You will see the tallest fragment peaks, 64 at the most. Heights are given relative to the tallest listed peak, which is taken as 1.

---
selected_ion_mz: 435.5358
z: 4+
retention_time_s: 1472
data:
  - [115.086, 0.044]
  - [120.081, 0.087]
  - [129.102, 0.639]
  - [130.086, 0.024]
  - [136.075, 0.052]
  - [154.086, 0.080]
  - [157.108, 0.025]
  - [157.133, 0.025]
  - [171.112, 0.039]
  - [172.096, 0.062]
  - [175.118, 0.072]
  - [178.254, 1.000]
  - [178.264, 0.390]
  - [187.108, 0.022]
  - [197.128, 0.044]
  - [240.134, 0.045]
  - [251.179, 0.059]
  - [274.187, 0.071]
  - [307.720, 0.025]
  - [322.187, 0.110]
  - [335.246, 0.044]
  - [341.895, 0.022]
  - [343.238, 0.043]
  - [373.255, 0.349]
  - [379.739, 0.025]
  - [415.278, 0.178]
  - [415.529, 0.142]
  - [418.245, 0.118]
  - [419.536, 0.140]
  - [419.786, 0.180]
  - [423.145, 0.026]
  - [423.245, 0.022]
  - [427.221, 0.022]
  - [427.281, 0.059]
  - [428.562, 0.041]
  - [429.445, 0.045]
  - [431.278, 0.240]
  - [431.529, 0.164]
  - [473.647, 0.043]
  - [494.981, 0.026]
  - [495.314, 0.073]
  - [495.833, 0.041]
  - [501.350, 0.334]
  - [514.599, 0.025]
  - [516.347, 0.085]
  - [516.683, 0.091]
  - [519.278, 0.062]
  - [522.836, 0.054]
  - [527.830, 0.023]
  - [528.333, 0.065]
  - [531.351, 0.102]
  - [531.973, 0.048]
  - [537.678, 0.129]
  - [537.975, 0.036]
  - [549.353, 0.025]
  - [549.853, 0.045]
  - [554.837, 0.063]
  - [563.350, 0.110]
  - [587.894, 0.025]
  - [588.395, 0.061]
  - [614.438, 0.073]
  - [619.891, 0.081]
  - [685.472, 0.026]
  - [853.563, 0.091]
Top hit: KKKRM(ox)VVPAALKVVR (99%)
PTMs: oxidation on M5; Calculated mass: 1738.1127 Da; Error: +0.8 ppm; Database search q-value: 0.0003
Labelled peaks: 129.102 (b2++), 157.108 (y1-H2O+), 175.118 (y1+), 240.134 (PAA internal), 251.179 (y4++), 274.187 (y2+), 307.720 (y5++), 343.238 (y6++), 373.255 (y3+), 419.536 (precursor-CH4SO++++), 419.786 (precursor-CH4SO++++ M+1), 427.281 (y8++), 431.278 (precursor-NH3++++), 431.529 (precursor-NH3++++ M+1), 494.981 (y13+++), 501.350 (y4+), 527.830 (b9++), 537.678 (y14+++), 554.837 (b10-NH3++), 563.350 (b10++), 614.438 (y5+), 619.891 (b11++), 685.472 (y6+), 853.563 (y8+)

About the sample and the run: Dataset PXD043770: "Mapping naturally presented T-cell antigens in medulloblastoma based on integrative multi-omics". Species of origin: Homo sapiens. Recorded for this sample: material: brain tumor tissue; clinical group: medulloblastoma; extract: HLA class II immunoprecipitation (Tü39 and L243). There was no protease digestion in this experiment. MS/MS on Orbitrap Fusion Lumos, fragmentation by HCD.